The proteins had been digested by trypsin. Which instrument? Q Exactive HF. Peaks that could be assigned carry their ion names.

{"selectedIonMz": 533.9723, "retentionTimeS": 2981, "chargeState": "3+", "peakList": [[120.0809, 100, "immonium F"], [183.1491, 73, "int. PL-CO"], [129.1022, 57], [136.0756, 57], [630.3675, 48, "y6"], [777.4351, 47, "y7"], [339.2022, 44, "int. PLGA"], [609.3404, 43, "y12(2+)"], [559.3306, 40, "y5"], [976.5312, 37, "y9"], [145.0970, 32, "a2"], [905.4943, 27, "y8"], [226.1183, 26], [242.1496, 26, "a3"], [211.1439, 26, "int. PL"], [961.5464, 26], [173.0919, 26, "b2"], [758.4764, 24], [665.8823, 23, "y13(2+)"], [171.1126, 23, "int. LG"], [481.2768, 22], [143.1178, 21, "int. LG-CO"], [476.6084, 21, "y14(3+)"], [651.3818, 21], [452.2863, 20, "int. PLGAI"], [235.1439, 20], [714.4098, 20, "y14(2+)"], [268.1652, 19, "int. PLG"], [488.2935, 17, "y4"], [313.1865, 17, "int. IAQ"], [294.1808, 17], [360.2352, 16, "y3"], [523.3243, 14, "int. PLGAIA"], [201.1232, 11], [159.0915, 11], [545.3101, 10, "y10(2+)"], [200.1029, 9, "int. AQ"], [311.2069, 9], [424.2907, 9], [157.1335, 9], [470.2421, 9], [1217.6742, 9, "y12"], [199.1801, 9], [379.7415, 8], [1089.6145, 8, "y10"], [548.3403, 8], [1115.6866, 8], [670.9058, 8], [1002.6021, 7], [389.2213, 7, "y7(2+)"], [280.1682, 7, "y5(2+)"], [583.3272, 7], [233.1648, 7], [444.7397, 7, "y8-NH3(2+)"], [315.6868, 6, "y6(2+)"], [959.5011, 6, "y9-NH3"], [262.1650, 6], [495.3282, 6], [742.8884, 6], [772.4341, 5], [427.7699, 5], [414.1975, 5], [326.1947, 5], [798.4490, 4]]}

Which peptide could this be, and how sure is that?
ATPLGAIAQFAAQGKR 99%